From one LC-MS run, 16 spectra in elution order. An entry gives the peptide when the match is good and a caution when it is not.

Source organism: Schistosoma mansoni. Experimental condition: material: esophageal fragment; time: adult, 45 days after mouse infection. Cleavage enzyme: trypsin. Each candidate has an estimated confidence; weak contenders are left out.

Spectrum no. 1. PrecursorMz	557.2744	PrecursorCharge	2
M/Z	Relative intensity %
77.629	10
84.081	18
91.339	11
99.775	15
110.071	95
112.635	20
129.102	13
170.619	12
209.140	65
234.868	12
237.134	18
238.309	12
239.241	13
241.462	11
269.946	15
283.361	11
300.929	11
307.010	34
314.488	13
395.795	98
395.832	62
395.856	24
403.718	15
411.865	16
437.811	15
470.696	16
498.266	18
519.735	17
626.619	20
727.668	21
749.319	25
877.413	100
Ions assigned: nothing assigned
Peptide: no peptide assigned

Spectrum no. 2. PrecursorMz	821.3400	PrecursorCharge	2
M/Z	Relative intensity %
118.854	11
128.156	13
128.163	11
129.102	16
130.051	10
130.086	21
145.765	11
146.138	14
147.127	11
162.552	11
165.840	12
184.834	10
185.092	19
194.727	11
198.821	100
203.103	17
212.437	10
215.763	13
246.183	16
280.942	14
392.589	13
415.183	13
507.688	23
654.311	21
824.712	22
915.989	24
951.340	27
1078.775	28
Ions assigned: nothing assigned
Peptide: no reliable match

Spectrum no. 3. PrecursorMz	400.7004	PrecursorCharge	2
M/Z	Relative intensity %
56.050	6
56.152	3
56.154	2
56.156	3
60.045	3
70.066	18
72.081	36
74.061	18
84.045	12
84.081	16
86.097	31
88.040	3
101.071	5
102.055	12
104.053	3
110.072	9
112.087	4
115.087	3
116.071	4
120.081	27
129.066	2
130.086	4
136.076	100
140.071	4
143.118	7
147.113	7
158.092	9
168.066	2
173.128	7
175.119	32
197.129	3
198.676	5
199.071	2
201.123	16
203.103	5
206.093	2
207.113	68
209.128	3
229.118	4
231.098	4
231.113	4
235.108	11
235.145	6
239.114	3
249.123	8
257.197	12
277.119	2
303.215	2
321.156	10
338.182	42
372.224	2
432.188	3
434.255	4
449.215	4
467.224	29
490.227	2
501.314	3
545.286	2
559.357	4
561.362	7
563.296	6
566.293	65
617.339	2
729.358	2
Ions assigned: nothing assigned
Peptide: not identified

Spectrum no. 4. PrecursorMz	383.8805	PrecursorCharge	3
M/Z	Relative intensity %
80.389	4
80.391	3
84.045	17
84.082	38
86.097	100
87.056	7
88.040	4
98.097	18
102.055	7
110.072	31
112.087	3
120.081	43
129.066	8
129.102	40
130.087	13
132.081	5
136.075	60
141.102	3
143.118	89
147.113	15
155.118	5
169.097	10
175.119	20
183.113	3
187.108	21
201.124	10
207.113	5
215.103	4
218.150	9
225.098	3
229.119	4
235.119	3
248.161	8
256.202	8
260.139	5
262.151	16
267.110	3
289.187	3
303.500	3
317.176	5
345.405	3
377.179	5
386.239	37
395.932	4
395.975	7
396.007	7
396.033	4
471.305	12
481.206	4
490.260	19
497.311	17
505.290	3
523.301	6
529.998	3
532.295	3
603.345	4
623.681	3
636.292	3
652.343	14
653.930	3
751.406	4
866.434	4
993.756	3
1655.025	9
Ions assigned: 147.113 [y1], 248.161 [y2], 751.406 [y6], 866.434 [y7], 490.260 [y8 2+], 129.102 [y1-H2O], 130.087 [y1-NH3], 143.118 [a2], 256.202 [a3], 84.082 [imm. K-NH3], 86.097 [imm. L/I], 87.056 [imm. N], 88.040 [imm. D], 120.081 [imm. F]
Peptide: GILDFNKNTK
Estimated confidence: fair, 80%

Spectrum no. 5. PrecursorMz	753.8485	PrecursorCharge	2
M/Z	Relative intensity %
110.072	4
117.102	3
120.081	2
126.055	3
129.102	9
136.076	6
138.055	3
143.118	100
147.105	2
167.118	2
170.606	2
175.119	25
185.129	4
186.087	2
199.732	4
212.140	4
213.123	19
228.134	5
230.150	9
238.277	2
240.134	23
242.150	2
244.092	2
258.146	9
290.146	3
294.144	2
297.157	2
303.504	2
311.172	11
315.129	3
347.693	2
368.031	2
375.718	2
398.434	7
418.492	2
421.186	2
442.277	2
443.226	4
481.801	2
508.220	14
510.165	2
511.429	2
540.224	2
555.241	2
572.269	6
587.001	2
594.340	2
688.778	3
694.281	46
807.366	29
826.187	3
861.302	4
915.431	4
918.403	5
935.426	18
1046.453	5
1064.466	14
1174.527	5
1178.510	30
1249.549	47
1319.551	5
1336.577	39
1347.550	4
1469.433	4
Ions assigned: nothing assigned
Peptide: unknown

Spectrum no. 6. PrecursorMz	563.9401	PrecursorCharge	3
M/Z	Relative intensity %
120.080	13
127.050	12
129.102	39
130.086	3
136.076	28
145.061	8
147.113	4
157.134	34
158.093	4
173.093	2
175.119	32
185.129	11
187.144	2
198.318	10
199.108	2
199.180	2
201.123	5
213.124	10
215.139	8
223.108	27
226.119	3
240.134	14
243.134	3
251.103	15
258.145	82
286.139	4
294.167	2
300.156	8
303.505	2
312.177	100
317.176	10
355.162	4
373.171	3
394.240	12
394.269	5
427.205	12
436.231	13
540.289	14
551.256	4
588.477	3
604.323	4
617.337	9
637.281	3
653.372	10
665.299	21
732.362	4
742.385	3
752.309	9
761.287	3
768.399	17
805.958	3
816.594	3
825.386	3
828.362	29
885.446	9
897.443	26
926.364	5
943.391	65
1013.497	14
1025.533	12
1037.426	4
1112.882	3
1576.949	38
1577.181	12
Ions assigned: nothing assigned
Peptide: not identified

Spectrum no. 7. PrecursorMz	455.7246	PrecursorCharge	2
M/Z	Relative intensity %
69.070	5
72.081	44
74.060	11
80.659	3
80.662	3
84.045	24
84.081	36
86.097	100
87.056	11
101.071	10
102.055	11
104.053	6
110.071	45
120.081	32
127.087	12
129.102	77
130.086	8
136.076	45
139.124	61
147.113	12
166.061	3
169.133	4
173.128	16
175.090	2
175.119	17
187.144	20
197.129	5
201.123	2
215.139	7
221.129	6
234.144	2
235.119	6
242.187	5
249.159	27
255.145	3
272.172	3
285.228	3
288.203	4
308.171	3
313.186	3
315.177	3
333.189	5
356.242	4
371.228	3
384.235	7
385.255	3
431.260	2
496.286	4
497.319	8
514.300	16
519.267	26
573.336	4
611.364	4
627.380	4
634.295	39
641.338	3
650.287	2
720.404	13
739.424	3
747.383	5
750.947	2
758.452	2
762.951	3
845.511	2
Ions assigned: 175.119 [y1], 333.189 [y3], 519.267 [y4], 634.295 [y5], 747.383 [y6], 315.177 [y3-H2O], 249.159 [a2], 86.097 [imm. L/I], 136.076 [imm. Y]
Peptide: YIDWASR
Estimated confidence: good, 85%
Residues the ladder does not order: A5-S6

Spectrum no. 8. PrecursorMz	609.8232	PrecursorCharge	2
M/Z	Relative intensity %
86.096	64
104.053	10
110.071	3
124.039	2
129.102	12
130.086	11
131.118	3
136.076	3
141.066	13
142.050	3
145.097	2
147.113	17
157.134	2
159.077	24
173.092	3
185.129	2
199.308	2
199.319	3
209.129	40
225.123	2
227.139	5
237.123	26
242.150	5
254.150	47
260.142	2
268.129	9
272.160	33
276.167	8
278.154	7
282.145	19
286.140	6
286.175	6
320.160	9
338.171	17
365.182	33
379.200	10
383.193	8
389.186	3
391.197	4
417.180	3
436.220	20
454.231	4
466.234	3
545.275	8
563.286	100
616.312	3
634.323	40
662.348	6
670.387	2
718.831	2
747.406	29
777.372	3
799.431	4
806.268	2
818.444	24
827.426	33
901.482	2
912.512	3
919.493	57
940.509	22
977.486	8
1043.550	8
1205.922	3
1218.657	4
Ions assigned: nothing assigned
Peptide: no confident match

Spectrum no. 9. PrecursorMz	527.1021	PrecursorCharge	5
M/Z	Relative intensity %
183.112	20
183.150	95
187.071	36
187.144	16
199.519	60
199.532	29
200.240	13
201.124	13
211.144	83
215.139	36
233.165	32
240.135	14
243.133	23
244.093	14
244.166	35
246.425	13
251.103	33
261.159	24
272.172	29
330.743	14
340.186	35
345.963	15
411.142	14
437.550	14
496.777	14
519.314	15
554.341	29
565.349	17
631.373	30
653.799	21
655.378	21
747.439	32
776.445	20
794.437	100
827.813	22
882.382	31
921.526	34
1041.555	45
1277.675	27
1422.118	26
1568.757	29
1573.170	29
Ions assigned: nothing assigned
Peptide: no confident match

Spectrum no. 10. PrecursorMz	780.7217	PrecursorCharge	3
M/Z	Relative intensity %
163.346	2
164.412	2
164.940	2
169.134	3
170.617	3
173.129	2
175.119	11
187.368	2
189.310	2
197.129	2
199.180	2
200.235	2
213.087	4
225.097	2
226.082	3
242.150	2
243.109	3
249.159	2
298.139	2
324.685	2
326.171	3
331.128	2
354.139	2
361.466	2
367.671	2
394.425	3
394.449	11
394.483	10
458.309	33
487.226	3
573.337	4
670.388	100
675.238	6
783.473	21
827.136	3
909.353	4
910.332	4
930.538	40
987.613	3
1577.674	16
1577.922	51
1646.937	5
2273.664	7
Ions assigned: nothing assigned
Peptide: no reliable match

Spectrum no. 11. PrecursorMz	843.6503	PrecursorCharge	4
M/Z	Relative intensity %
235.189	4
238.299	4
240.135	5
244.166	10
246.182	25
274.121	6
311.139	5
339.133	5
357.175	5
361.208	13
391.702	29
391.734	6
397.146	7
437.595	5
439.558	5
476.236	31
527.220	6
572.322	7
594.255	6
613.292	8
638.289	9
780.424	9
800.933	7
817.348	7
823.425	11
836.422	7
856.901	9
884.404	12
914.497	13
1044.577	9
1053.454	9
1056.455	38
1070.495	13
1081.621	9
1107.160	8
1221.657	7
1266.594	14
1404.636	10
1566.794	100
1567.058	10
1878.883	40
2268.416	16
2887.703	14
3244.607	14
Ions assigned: nothing assigned
Peptide: unassigned

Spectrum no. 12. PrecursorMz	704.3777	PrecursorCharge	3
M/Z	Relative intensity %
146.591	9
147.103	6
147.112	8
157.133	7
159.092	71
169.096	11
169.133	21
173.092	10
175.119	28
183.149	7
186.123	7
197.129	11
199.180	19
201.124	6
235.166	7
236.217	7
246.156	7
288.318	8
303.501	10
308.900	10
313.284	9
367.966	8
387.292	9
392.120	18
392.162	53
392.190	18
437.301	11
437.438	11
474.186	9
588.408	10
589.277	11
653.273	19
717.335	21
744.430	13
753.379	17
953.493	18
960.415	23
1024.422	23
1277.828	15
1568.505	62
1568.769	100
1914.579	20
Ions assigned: nothing assigned
Peptide: no peptide assigned

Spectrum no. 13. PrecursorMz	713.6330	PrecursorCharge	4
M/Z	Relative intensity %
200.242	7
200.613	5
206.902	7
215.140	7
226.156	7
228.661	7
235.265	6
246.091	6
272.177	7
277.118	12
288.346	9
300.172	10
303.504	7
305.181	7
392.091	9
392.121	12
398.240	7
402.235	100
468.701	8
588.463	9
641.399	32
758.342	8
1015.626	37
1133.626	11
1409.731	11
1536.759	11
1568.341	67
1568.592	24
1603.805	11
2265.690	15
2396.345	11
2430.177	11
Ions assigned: 305.181 [y3], 402.235 [y4], 1015.626 [y9]
Peptide: GIIWNEQSLFEYLENPKKFIPGTK
Estimated confidence: tentative, 60%

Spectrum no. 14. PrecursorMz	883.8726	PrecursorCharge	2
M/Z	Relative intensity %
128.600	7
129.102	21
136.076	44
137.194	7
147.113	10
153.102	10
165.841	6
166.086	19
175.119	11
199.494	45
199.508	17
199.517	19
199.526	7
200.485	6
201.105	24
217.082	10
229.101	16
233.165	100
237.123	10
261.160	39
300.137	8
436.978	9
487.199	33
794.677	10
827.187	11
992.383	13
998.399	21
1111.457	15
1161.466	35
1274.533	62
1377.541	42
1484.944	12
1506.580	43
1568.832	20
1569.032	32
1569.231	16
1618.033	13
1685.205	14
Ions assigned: nothing assigned
Peptide: unidentified

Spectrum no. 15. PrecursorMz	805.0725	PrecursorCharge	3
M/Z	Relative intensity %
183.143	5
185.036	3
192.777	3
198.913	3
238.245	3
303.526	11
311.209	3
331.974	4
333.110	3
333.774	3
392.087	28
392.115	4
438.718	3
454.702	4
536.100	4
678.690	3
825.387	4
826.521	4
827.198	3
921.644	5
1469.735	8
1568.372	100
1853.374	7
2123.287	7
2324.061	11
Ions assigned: nothing assigned
Peptide: unidentified

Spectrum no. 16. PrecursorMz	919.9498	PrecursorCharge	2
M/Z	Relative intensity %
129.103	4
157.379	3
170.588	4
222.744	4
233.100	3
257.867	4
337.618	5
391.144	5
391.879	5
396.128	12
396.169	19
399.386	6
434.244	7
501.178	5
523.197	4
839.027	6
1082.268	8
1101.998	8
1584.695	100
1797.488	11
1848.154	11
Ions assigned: nothing assigned
Peptide: no peptide assigned